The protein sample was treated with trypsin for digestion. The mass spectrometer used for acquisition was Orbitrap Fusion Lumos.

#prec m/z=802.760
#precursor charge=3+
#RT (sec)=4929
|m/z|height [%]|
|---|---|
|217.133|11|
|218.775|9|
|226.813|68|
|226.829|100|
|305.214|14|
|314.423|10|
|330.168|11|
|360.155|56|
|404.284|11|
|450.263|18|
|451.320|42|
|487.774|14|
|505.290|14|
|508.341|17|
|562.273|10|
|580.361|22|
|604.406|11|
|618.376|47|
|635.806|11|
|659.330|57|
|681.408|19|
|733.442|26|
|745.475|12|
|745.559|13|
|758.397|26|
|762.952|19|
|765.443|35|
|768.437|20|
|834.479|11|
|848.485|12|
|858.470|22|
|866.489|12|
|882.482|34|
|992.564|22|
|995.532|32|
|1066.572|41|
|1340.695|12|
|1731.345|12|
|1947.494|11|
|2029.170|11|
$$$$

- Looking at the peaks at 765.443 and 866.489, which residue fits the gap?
  The distance between the peaks is 101.046, which fits the residue mass of threonine (T), 101.048.

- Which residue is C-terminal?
  K (lysine).

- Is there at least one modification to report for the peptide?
  Yes, report a TMTpro tag on the N-terminus and a TMTpro tag on K16.

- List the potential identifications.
  1. (tmtpro)-EALFTEAPFDVNSTEK(tmtpro) [99%]

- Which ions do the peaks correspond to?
  whole tag	305.214
internal-PFD	360.155
y1	451.320
b2	505.290
y2	580.361
b3	618.376
y3	681.408
b4	765.443
y4	768.437
b5-H2O	848.485
b5	866.489
y5	882.482
b6	995.532
b7	1066.572
y9	1340.695

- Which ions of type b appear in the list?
  b2, b3, b4, b5, b6 and b7.